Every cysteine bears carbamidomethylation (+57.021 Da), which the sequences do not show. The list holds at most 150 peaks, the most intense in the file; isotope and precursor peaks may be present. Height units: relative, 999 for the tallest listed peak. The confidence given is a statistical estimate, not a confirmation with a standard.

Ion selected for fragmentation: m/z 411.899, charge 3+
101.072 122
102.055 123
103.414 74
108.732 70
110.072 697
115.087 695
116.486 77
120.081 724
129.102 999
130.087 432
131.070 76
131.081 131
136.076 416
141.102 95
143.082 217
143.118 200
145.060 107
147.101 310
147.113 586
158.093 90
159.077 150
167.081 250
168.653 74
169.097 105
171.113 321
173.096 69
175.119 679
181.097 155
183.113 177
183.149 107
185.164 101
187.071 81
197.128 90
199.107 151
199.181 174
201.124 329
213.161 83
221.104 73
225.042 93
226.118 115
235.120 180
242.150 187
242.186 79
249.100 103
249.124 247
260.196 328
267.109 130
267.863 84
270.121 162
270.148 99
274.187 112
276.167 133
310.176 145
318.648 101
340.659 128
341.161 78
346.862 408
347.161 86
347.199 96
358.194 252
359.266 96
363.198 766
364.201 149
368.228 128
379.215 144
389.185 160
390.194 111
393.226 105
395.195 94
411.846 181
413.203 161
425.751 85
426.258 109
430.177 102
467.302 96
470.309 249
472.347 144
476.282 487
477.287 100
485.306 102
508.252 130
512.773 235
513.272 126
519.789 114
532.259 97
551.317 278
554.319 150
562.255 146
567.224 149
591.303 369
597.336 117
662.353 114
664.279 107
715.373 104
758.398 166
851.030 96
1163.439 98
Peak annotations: 175.12 y1 +R, 276.17 y2 +T, 363.20 y3 +S, 476.28 y4 +I, 591.30 y5 +D, 662.35 y6 +A, 242.19 b2 +KL, 485.31 b5 +GSV, 758.40 b8 +SAD, 158.09 y1-NH3, 173.10 y3-H2O++, 141.10 b3-H2O++, 368.23 b4-H2O, 467.30 b5-H2O, 554.32 b6-H2O, 364.20 y3 isotope, 477.29 y4 isotope
Proposed peptide: KLGSVSADISTR (almost certain)
Mods: none
Molecular formula: C51H92N16O19
Intensity explained: 20%
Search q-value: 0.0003
Neutral mass: 1232.675 Da
Specificity: one end was not made by the enzyme
Order taken from the database: K1-L2, G3-V5

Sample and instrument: Organism of origin: Chlamydomonas reinhardtii. Sample conditions: strain: 21gr (CC-1690, mt+); genotype: wild type; material: cilia. Digestion was done with trypsin. Acquired on Q Exactive HF with HCD.